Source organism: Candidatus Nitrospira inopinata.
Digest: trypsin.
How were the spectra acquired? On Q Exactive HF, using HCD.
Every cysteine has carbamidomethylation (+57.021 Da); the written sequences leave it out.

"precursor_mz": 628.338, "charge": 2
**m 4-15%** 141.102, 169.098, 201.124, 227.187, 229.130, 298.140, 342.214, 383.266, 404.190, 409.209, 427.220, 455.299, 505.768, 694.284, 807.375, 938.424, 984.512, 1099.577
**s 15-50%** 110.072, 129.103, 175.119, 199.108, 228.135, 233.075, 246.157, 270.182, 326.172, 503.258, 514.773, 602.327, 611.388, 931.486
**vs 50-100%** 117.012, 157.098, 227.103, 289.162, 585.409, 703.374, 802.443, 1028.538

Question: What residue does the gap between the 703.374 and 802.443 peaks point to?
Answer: The gap amounts to 99.069; the matching residue is valine (V) at residue mass 99.068.

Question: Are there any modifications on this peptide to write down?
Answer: Yes, it bears carbamylation on the N-terminus.

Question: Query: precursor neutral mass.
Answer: Using (m/z − 1.00728) × 2, the mass is 1254.661 Da.

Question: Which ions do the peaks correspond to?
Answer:
* 175.119 = y1
* 289.162 = y2
* 404.190 = y3
* 503.258 = y4
* 602.327 = y5
* 703.374 = y6
* 802.443 = y7
* 931.486 = y8
* 1028.538 = y9
* 514.773 = y9²⁺
* 1099.577 = y10
* 157.098 = b1
* 228.135 = b2
* 505.768 = y9-H2O²⁺
* 129.103 = a1
* 141.102 = int(AP-CO)
* 169.098 = int(AP)
* 199.108 = int(PE-CO)
* 201.124 = int(VT)
* 227.103 = int(PE)
* 298.140 = int(APE)
* 326.172 = int(PEV)
* 427.220 = int(PEVT)

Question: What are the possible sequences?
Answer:
1) [Carbamyl]-IAPEVTVVDNR [90%]

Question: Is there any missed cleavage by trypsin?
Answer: Zero.

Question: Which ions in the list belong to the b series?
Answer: b1 and b2.